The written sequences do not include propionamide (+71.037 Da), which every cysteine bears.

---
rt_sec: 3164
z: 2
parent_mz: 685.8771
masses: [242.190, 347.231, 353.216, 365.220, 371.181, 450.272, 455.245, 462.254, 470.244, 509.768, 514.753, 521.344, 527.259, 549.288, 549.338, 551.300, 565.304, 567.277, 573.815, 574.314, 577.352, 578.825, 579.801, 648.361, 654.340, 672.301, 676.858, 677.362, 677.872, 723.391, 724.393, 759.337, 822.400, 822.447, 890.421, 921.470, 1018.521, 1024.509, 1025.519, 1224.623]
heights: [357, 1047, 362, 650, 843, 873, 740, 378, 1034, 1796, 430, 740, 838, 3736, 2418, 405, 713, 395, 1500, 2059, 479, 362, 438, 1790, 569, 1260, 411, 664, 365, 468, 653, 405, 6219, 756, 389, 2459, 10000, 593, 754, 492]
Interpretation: LAGHSRTVSDSIK (almost certain)
PTMs: none
Molecular formula: C57H99N19O20
Intensity explained: 25%
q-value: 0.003
Source protein: Talin-1 (TLN1, Q9Y490)
Position in protein: 1633-1645
Stretches of unproven order: L1-G3, H4-T7, S11-I12
Annotation: y3 347.231, b9^2 455.245, y4 462.254, y5 549.288, y10^2 565.304, y6 648.361, prec-H2O^2 676.858, prec-NH3^2 677.362, b7 723.391, b8 822.447, b10 1024.509, b10 isotope 1025.519, b12 1224.623

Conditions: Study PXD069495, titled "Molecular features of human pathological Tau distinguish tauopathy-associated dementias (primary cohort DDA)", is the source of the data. In terms of species, the sample is from Homo sapiens. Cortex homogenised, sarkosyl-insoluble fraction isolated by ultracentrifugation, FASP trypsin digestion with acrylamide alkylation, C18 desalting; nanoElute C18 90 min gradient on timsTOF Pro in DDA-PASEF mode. Sample details: material: cerebral cortex; clinical group: chronic traumatic encephalopathy; extract: sarkosyl-insoluble fraction. Digestion enzyme: trypsin. Run on timsTOF Pro.